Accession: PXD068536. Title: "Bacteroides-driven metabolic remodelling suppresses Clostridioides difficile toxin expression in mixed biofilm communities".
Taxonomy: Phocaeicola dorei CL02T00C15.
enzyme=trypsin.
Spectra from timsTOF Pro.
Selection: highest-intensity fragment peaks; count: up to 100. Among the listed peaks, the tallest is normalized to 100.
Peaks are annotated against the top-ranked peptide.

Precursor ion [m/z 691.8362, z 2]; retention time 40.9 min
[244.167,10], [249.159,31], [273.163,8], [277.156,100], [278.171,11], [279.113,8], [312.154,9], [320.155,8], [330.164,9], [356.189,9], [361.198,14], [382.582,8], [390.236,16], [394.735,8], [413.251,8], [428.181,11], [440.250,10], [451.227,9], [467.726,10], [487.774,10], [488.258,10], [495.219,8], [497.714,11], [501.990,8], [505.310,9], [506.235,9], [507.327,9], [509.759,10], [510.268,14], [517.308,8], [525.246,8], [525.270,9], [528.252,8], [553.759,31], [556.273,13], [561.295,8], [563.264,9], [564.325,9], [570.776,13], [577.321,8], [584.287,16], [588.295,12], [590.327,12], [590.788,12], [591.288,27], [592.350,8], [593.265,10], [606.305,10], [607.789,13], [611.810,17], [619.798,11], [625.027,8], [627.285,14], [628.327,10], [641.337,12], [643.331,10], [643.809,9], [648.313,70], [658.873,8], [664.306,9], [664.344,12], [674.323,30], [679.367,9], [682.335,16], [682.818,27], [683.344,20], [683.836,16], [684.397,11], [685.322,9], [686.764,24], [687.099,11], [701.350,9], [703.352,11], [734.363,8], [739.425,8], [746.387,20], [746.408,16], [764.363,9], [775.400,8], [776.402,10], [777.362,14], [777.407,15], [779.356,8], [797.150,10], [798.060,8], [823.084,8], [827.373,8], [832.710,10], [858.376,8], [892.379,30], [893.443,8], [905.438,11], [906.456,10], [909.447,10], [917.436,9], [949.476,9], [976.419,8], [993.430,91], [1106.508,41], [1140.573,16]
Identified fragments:
y2 +WR 361.198
y4 +TE 591.288
y5 +G 648.313
y6 +E 777.362
y7 +D 892.379
y8 +T 993.430
y9 +I 1106.508
y9(2+) 553.759
b2 +YL 277.156
b3 +I 390.236
b5 +TD 606.305
y8-17 976.419
b5-18 588.295
a2 249.159
p-18(2+) 682.818
internal ITD-18 312.154
internal ITD 330.164
Top hit: YLITDEGTEWR
Confidence in the match: near certain, 99%
Molecular formula: C62H91N15O21; Monoisotopic mass: 1381.6514 Da; Mass error: +4.7 ppm; Residues the ladder does not order: Y1-L2, T8-E9, W10-R11